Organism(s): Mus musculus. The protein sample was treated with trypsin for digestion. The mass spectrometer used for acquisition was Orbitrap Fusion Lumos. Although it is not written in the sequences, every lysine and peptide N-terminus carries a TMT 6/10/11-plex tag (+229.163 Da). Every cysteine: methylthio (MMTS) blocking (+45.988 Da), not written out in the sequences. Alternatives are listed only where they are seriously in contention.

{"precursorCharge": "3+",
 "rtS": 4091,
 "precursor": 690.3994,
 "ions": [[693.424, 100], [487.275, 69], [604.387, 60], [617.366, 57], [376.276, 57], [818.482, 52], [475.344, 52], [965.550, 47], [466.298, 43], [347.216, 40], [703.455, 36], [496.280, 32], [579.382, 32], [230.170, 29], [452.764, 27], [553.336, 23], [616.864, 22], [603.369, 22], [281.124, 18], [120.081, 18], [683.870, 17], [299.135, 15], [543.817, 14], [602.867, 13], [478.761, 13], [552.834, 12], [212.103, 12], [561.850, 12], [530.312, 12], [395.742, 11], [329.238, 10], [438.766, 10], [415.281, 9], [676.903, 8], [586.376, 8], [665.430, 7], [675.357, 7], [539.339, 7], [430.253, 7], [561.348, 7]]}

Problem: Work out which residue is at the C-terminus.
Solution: Lysine [K].

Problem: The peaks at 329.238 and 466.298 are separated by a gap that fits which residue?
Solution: The separation is 137.060, consistent with histidine (H) at residue mass 137.059.

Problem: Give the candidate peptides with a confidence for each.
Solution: {"VHINPNSLFDVQ(+0.98)VK": "99%"}

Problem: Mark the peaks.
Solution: b4 693.424 | b7-H2O++ 487.275 | y3 604.387 | y1 376.276 | y5 818.482 | y2 475.344 | y6 965.550 | b2 466.298 | b4++ 347.216 | y4 703.455 | b7++ 496.280 | b3 579.382 | whole tag 230.170 | b6++ 452.764 | int PNS-H2O 281.124 | imm F 120.081 | b10++ 683.870 | int PNS 299.135 | b8-H2O++ 543.817 | int NP 212.103 | b5++ 395.742 | b1 329.238 | y3-H2O 586.376 | a4 665.430 | b10-NH3++ 675.357

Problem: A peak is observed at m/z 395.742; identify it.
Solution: m/z 395.742 corresponds to b5++, i.e. the first 5 residues (VHINP), charge 2+.